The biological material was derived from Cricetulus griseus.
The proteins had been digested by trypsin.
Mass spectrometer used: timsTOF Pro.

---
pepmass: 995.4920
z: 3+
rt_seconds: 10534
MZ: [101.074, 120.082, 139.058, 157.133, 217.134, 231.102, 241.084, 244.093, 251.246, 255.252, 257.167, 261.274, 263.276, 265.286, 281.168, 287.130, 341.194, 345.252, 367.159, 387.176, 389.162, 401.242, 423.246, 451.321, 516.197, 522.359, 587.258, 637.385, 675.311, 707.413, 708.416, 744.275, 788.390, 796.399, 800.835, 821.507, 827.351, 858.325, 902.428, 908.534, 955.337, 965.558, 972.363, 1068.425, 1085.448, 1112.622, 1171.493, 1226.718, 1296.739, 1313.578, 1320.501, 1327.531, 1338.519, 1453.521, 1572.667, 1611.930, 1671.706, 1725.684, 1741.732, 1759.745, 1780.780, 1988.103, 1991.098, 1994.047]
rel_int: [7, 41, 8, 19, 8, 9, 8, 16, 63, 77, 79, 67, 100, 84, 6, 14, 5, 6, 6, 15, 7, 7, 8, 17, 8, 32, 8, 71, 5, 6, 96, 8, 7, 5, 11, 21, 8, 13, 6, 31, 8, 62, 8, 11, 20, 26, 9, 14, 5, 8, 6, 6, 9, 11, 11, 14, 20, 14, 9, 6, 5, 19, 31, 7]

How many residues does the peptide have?
Residues: 25.

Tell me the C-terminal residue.
That is lysine (K).

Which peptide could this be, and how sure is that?
(ac)-TDQENNNNISSNPFAALFGSLADAK(tmtpro)
Probability correct: 99%
Other possibilities: none

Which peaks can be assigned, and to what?
y1 = 451.32, y2 = 522.36, y3 = 637.39, y4 = 708.42, y5 = 821.51, y6 = 908.53, y7 = 965.56, y8 = 1112.62, y10 = 1296.74, y13 = 1611.93, b4 = 516.20, b6 = 744.28, b7 = 858.33, b8 = 972.36, b9 = 1085.45, b16 = 1759.75, b2-H2O = 241.08, b8-NH3 = 955.34, b9-NH3 = 1068.43, b15-NH3 = 1671.71, b16-H2O = 1741.73, a2 = 231.10, int(DQ) = 244.09, imm F = 120.08

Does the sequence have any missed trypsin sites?
Missed sites: 0.